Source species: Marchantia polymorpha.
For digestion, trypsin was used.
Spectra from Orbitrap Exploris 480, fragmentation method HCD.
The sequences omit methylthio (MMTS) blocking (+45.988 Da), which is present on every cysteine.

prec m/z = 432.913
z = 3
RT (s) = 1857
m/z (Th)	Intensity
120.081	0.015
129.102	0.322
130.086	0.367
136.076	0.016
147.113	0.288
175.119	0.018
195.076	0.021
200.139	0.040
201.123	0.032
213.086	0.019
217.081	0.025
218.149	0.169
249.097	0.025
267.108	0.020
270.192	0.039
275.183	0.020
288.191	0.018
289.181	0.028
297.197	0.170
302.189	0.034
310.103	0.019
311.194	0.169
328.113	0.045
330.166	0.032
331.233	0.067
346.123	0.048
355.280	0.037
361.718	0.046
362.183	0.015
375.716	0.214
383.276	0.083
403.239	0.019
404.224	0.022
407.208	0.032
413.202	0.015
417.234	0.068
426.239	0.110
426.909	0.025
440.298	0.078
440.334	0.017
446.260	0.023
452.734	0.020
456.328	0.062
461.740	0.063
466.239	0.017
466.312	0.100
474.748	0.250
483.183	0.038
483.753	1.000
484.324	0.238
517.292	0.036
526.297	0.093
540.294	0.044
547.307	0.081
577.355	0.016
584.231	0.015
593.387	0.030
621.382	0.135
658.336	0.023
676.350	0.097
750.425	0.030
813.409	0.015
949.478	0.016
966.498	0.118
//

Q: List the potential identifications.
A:
- RLLTHETDIAK (99%)

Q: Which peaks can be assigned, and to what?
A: {"y1": 147.113, "y2": 218.149, "y3": 331.233, "y4": 446.260, "y5": 547.307, "y6": 676.350, "y7": 813.409, "y7^2+": 407.208, "b2": 270.192, "b3": 383.276, "b4": 484.324, "b5": 621.382, "b5^2+": 311.194, "b6": 750.425, "b6^2+": 375.716, "b7^2+": 426.239, "b8": 966.498, "b8^2+": 483.753, "b9^2+": 540.294, "y1-18": 129.102, "y1-17": 130.086, "y2-18": 200.139, "y2-17": 201.123, "y6-18": 658.336, "y6-17^2+": 330.166, "b4-18": 466.312, "b5-18^2+": 302.189, "b7-18^2+": 417.234, "b8-17": 949.478, "b8-18^2+": 474.748, "a3": 355.280, "a4": 456.328, "a5": 593.387, "p-18^3+": 426.909, "internal TD": 217.081, "internal HE-18": 249.097, "internal HE": 267.108, "internal ETD-18": 328.113, "internal ETD": 346.123, "internal HETD": 483.183}